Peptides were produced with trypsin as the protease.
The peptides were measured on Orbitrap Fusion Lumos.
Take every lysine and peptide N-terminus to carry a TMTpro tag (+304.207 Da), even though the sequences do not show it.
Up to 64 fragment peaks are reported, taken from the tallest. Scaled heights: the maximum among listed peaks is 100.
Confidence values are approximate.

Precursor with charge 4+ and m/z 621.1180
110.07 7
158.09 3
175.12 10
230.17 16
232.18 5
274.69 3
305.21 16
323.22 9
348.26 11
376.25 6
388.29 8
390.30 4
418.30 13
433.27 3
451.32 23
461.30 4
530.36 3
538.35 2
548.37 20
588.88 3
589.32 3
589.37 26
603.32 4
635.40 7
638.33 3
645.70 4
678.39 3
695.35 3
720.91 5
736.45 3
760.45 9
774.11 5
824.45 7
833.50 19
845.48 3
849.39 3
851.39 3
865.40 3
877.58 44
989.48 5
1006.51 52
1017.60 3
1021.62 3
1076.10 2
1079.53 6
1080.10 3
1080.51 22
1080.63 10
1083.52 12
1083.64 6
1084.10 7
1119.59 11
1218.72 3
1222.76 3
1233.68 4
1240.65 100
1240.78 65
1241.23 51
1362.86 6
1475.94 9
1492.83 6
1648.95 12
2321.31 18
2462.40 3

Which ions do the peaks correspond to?
451.32: y1 +K, 548.37: y2 +P, 274.69: y2^2, 635.40: y3 +S, 736.45: y4 +T, 833.50: y5 +P, 1362.86: y7 +PK, 1475.94: y8 +L, 1006.51: b6, 1119.59: b7 +L, 1648.95: b9 +PK, 530.36: y2-H2O, 989.48: b6-NH3, 1241.23: precursor^2, 305.21: intact tag

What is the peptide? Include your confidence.
ERTEADLPKPTSPK
Conf.: confident, 99%
Other candidates: nothing close

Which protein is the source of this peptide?
SH3 domain-binding protein 1 (Sh3bp1, P55194), residues 524 to 537; the same sequence is also encoded elsewhere (other genes: 1).

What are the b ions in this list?
b6, b7 and b9.

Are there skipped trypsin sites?
Number missed: 1, directly after R2.

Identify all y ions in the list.
y1, y2, y3, y4, y5, y7 and y8.